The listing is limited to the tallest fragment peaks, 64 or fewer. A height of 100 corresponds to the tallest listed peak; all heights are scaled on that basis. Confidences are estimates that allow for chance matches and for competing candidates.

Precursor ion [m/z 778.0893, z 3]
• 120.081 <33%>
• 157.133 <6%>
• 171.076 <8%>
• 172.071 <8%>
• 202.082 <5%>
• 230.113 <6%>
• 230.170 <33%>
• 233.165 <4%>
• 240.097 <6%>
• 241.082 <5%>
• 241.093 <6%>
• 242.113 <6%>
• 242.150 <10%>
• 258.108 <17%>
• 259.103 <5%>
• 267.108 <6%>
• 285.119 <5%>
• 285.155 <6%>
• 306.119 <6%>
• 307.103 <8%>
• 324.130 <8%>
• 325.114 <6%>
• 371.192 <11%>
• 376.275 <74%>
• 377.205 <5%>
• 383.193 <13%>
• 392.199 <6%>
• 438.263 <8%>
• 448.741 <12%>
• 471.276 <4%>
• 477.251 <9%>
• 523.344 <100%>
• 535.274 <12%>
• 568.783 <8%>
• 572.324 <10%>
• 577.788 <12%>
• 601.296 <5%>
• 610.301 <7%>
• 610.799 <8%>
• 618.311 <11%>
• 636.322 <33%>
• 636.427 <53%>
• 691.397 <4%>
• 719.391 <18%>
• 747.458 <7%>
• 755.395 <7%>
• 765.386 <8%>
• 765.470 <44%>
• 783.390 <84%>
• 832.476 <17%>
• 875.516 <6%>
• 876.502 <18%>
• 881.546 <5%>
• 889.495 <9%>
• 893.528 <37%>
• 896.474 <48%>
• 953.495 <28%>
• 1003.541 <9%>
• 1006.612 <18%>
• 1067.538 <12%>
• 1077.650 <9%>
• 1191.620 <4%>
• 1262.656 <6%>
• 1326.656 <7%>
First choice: [TMT6plex]-M[Oxidation]SATFIGNSTAIQELFK[TMT6plex]
Confidence in the match: 70%
Lower-ranked matches: [TMT6plex]-M[Oxidation]ASTFIGNSTAIQELFK[TMT6plex] (20%); [TMT6plex]-MSSTFIGNSTAIQELFK[TMT6plex] (5%)
More than one peptide fits the precursor and some of the fragments.
Assignments for the first candidate: y2 523.344; b5 783.390; y1 376.275; y3 636.427; b6 896.474; y4 765.470; y5 893.528; Imm-F 120.081; b4 636.322; whole tag 230.170; b7 953.495; b5-CH4SO 719.391; y5-NH3 876.502; y6 1006.612; b6-CH4SO 832.476; internal QE 258.108; b3 535.274; b8 1067.538; b4-H2O 618.311; internal IQE 371.192; b4-CH4SO 572.324; internal IQ 242.150; b7-CH4SO 889.495; y7 1077.650; b8-CH4SO 1003.541; b5-H2O 765.386; internal GN 172.071; y5-H2O^2 438.263; b11 1326.656; a5 755.395; y4-H2O 747.458; internal QE-H2O 240.097; internal QE-CO 230.113; internal IGN 285.155; b11-CH4SO 1262.656; y5-H2O 875.516; internal GNS-H2O 241.093; internal GNS 259.103; internal NS 202.082; b1 377.205; b10-CH4SO 1191.620; b3-CH4SO 471.276

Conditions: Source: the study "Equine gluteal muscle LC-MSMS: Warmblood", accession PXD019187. organism=Equus caballus. Experimental condition: strain: Warmblood; material: gluteus medius muscle; mixed groups: myofibrillar myopathy and control horses in one TMT10 set; extract: RIPA buffer protein extract, tryptic peptides. Enzyme used for proteolysis: trypsin. Measured on Q Exactive HF.